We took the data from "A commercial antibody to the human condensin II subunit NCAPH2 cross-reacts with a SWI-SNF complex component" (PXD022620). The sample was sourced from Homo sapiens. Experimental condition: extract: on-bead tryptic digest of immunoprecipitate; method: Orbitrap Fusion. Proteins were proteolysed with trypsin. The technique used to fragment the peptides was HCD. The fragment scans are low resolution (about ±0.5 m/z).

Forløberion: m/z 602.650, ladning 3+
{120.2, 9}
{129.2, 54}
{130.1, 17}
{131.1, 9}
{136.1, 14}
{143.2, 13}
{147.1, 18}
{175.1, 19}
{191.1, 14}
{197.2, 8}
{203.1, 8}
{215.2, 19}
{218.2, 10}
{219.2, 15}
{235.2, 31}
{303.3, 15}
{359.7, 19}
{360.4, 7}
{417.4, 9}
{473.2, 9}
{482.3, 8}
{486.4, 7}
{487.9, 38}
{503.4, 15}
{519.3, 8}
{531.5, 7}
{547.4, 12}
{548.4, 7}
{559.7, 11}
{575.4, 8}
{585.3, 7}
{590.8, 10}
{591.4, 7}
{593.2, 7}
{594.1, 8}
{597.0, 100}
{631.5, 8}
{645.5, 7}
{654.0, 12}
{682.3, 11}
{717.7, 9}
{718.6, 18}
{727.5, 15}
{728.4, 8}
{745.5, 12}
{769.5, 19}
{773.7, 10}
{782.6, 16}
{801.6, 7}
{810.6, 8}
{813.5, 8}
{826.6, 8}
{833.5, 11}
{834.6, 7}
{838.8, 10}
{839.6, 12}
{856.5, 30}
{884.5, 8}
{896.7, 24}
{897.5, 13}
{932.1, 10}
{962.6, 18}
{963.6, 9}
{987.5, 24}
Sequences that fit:
#1 ELEKNMVEDSKTLAAK: 0.99
Mods: none | Explained intensity: 29% | Backbone bonds with an ion: 10 of 15 | Protein's organism: Homo sapiens
Labelled peaks:
| m/z | ion |
|---|---|
| 147.1 | y1+ +K |
| 218.2 | y2+ +A |
| 503.4 | y5+ +TLA |
| 631.5 | y6+ +K |
| 718.6 | y7+ +S |
| 833.5 | y8+ +D |
| 417.4 | y8++ |
| 962.6 | y9+ +E |
| 531.5 | y10++ +V |
| 654.0 | y12++ +NM |
| 782.6 | y14++ +EK |
| 745.5 | b6+ |
| 129.2 | y1-H2O+ |
| 486.4 | y5-NH3+ |
| 727.5 | b6-H2O+ |
| 215.2 | a2+ |
| 728.4 | b6-H2O+ isotope |
| 834.6 | y8+ isotope |
| 963.6 | y9+ isotope |